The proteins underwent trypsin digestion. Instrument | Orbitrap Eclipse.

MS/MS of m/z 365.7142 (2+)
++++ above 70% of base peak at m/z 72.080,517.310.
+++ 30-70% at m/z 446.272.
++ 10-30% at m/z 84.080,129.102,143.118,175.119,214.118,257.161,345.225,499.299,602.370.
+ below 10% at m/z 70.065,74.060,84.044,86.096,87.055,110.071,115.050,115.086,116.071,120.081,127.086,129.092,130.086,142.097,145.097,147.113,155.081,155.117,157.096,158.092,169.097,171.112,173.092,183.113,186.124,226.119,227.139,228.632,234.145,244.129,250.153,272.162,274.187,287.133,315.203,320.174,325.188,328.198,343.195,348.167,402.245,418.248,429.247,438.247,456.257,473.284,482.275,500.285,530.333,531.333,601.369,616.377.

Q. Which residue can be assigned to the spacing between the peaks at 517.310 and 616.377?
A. Peak-to-peak difference 99.067; matches valine (V), residue mass 99.068.

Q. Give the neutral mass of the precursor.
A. Neutral mass = 2 × (m/z − 1.00728) = 729.414 Da.

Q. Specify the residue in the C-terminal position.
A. Arginine (R).

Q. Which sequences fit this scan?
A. GGVATAVR - 99%

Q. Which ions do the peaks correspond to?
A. 175.119 [y(1)], 274.187 [y(2)], 345.225 [y(3)], 446.272 [y(4)], 517.310 [y(5)], 616.377 [y(6)], 115.050 [b(2)], 214.118 [b(3)], 158.092 [y(1)-NH3], 257.161 [y(2)-NH3], 328.198 [y(3)-NH3], 429.247 [y(4)-NH3], 499.299 [y(5)-H2O], 500.285 [y(5)-NH3], 250.153 [y(5)-H2O(2+)], 87.055 [a(2)], 186.124 [a(3)], 129.102 [GV-CO internal], 143.118 [VA-CO internal], 145.097 [AT-CO internal], 155.081 [AT-H2O internal], 157.096 [GV internal], 171.112 [VA internal], 173.092 [AT internal], 226.119 [ATA-H2O internal], 244.129 [ATA internal], 272.162 [VAT internal], 343.195 [VATA internal], 72.080 [imm. V], 74.060 [imm. T]

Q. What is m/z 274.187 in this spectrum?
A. At m/z 274.187 the ion is y(2), which denotes the last 2 residues (VR), charge 1+.

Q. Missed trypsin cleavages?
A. The peptide contains none.